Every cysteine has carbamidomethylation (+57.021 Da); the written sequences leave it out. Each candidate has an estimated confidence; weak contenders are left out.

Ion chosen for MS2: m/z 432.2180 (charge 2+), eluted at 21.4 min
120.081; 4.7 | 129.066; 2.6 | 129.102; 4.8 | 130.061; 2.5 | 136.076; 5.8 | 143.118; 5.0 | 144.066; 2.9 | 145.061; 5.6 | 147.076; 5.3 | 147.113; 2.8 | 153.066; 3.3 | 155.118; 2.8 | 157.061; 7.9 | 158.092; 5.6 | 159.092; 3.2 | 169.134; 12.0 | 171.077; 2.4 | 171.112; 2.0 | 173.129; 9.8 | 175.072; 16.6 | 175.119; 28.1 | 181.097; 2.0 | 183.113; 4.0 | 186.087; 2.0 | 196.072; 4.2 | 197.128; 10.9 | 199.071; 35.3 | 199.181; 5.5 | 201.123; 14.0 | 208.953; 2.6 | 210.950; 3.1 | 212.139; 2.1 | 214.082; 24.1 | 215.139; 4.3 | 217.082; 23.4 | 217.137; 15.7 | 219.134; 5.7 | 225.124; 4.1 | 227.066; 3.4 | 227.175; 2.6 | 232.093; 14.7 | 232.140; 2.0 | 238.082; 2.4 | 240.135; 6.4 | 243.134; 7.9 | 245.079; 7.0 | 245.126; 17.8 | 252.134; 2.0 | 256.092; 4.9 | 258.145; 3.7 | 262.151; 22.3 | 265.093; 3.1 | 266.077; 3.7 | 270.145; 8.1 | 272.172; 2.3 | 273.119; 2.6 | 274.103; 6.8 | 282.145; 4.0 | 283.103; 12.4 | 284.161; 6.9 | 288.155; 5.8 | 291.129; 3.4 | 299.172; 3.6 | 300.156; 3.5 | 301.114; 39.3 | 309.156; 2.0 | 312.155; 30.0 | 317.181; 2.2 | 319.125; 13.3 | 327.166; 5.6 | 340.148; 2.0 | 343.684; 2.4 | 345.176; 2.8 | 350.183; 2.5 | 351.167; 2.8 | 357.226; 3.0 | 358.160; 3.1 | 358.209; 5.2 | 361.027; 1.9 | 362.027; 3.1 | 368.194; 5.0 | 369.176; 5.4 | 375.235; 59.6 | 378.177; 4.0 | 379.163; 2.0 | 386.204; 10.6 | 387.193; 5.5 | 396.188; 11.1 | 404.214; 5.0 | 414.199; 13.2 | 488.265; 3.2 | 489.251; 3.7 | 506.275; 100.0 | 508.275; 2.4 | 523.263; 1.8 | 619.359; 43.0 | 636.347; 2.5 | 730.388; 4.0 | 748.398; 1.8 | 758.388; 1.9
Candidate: DT[Formyl]LMISR (prob. 60%); else [Formyl]-DTLMISR (prob. 30%)
Same sequence; the site is what is uncertain.
Neutral mass: 862.421 Da
Fragment assignments (top candidate):
- 158.092: y1-17
- 175.119: y1
- 217.082: a2
- 227.066: b2-18
- 245.079: b2
- 245.126: y2-17
- 262.151: y2
- 340.148: b3-18
- 357.226: y3-18
- 358.160: b3
- 358.209: y3-17
- 375.235: y3
- 488.265: y4-18
- 489.251: y4-17
- 506.275: y4
- 619.359: y5
- 730.388: y6-18
- 748.398: y6

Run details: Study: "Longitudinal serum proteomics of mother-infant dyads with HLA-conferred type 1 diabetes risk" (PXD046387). Species sampled: Homo sapiens. Experimental condition: material: cord blood serum; clinical group: HLA-conferred type 1 diabetes risk; time: birth. The protease here was trypsin. Fragmentation: HCD; instrument: Q Exactive HF.